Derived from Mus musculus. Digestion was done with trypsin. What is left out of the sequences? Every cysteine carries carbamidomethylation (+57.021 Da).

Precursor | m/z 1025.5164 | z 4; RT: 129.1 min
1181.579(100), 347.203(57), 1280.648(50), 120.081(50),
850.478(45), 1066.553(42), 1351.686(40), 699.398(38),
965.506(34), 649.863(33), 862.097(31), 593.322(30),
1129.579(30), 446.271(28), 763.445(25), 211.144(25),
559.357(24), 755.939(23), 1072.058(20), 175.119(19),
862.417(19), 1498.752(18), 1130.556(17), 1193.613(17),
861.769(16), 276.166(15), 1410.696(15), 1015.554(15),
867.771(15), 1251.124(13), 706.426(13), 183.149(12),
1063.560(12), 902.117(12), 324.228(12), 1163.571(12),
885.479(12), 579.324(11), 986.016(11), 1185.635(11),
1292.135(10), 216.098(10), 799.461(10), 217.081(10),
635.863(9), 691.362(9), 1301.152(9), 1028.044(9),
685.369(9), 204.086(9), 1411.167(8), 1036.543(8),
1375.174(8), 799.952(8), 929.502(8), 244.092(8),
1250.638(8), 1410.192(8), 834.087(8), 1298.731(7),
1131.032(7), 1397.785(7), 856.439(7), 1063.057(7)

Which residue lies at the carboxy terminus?
Arginine (R)

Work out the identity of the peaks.
imm F 120.08 | y1 175.12 | a2 183.15 | b2 211.14 | NT internal 216.10 | DT internal 217.08 | DQ internal 244.09 | y2 276.17 | b3 324.23 | y3 347.20 | y4 446.27 | y5 559.36 | b11++ 593.32 | b12++ 649.86 | b20+++ 691.36 | b13++ 699.40 | y6 706.43 | b14++ 755.94 | y7 763.45 | b15++ 799.46 | b24+++ 834.09 | y8 850.48 | b25+++ 867.77 | b17++ 885.48 | y9 965.51 | b19++ 986.02 | b20++ 1036.54 | b21-H2O++ 1063.06 | b21-H2O++ M+1 1063.56 | y10 1066.55 | b21++ 1072.06 | b22++ 1129.58 | y11-H2O 1163.57 | y11 1181.58 | b11 1185.64 | b23++ 1193.61 | b24++ 1250.64 | y12 1280.65 | b25-H2O++ 1292.14 | b12 1298.73 | b25++ 1301.15 | y13 1351.69 | b13 1397.79 | b27++ 1410.19 | b27++ M+1 1410.70 | y14 1498.75

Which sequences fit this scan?
LPLPLGRDEGHIVLSGDSNTADQNTFAVDTDSGFLVATR (almost certain, 99%)

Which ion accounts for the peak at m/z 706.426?
The ion y6 gives the peak at m/z 706.426; it corresponds to the last 6 residues (FLVATR), charge 1+.